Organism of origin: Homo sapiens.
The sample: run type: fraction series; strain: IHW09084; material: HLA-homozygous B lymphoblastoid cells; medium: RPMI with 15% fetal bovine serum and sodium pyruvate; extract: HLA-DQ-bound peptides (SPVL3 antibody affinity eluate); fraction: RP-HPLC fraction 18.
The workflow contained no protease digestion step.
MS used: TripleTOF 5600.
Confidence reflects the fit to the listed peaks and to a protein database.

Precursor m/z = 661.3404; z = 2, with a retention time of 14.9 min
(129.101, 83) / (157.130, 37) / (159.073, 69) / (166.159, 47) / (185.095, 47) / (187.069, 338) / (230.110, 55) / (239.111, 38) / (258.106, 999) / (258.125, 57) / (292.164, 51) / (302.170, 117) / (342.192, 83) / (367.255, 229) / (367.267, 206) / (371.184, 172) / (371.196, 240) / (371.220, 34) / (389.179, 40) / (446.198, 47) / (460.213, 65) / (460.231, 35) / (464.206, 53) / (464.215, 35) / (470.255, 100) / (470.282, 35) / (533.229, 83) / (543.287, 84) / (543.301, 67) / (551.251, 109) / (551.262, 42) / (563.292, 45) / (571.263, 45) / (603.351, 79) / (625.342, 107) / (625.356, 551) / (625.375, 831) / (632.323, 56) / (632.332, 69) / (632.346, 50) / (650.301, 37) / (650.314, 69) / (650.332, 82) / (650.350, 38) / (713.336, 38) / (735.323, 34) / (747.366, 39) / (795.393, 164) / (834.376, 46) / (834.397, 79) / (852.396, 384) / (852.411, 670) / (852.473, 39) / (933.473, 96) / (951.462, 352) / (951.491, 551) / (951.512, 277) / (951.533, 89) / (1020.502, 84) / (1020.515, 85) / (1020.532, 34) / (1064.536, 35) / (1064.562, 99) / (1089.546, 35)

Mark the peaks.
b3+ 258.106
y8+ 852.411
y9+ 951.491
b2+ 187.069
b4+ 371.196
y7+ 795.393
y3+ 302.170
b5+ 470.255
y10+ 1064.562
b9+ 933.473
b10+ 1020.502
y8-H2O+ 834.397
y6+ 632.323
a3+ 230.110
internal YK 292.164
internal GYKD 464.215

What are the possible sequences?
1. DAAIVGYKDSPSV 99%

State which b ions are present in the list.
b2, b3, b4, b5, b9 and b10.

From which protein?
Profilin-1 (PFN1, P07737), residues 19 to 31.